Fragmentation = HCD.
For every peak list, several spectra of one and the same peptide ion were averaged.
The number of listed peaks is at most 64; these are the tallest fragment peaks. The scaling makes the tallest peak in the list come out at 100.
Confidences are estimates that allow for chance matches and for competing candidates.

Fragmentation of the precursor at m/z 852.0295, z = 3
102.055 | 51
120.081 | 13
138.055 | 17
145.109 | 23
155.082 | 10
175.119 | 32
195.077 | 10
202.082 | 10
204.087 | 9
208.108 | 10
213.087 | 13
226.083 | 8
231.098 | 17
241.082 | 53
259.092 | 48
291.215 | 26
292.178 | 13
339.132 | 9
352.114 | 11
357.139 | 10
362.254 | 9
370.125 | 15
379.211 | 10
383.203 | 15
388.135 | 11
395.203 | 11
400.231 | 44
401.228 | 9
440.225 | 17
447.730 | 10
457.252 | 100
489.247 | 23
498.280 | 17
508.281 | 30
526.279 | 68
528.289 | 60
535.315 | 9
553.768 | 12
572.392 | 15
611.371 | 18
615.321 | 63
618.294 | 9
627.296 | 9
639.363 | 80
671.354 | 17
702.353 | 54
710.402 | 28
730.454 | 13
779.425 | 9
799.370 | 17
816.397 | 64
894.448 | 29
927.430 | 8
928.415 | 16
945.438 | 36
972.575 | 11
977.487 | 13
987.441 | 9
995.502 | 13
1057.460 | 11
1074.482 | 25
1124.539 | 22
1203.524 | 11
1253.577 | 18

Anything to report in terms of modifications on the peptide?
Yes, specifically an iTRAQ 4-plex tag on the N-terminus and phosphorylation on S6.

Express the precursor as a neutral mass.
With 1.00728 as the proton mass, (m/z − 1.00728) × 3 = 2553.067 Da.

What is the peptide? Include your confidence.
[iTRAQ4plex]-FSFLAS[Phospho]DTEEEEENSSAGPGAR (probable)

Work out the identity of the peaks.
175.119: y1, 400.231: y4, 457.252: y5, 528.289: y6, 615.321: y7, 702.353: y8, 816.397: y9, 945.438: y10, 1074.482: y11, 1203.524: y12, 292.178: b1, 379.211: b2, 526.279: b3, 639.363: b4, 710.402: b5, 383.203: y4-NH3, 440.225: y5-NH3, 799.370: y9-NH3, 927.430: y10-H2O, 928.415: y10-NH3, 1057.460: y11-NH3, 779.425: b6-H3PO4, 894.448: b7-H3PO4, 995.502: b8-H3PO4, 1124.539: b9-H3PO4, 1253.577: b10-H3PO4, 498.280: a3, 611.371: a4, 155.082: int GP, 202.082: int NS, 213.087: int TE-H2O, 231.098: int TE, 241.082: int EE-H2O, 259.092: int EE, 370.125: int EEE-H2O, 388.135: int EEE, 102.055: imm E, 120.081: imm F, 145.109: cleaved tag, 401.228: y4 iso1

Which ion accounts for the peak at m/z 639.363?
The peak at m/z 639.363 belongs to b4, i.e. the first 4 residues (FSFL), charge 1+.

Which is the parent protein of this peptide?
Histone-lysine N-methyltransferase SETD1A (Setd1a, E9PYH6), residues 516 to 537.